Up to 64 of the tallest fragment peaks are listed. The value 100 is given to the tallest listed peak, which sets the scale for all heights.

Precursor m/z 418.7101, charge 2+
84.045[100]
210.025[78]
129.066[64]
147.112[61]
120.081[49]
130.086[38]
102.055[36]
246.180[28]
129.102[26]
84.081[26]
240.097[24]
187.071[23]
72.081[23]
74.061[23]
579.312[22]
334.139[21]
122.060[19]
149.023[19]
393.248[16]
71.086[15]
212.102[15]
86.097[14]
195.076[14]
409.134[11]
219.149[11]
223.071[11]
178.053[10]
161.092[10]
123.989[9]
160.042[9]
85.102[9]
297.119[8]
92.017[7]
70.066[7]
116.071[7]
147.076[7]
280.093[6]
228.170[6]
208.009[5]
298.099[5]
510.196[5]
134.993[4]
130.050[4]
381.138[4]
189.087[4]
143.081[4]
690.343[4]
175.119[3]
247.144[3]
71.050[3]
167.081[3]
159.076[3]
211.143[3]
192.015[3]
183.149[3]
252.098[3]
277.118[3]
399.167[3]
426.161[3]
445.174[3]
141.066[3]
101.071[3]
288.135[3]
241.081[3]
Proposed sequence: EQGEFVK 98%
Mods: none; Molecular formula: C37H57N9O13; Calculated mass: 835.4076 Da; Intensity explained: 52%; Backbone bonds with an ion: 4 of 6; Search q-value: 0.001; Source protein: Translation initiation factor IF-2 (infB, I7FJV9); Position in protein: 27-33; Order not fixed by the main ion series: E1-Q2, G3-E4
Fragment annotation: {"immonium V": 72.08, "immonium E-H2O": 84.05, "immonium K-NH3": 84.08, "immonium Q": 101.07, "a1": 102.06, "immonium F": 120.08, "y1-H2O": 129.10, "y1-NH3": 130.09, "y1": 147.11, "y2-H2O": 228.17, "b2-H2O": 240.10, "b2-NH3": 241.08, "y2": 246.18, "b3-H2O": 297.12, "b3-NH3": 298.10, "GEF internal": 334.14, "y3": 393.25, "b4-H2O": 426.16, "y5": 579.31, "y6-NH3": 690.34}

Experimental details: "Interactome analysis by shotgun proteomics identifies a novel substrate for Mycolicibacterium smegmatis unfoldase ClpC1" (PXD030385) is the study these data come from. Organism of origin: Mycolicibacterium smegmatis MC2 155. The sample: strain: MC2155; treatment: anti-FLAG co-immunoprecipitation. The digesting enzyme was trypsin. Mass spectrometer used: Q Exactive.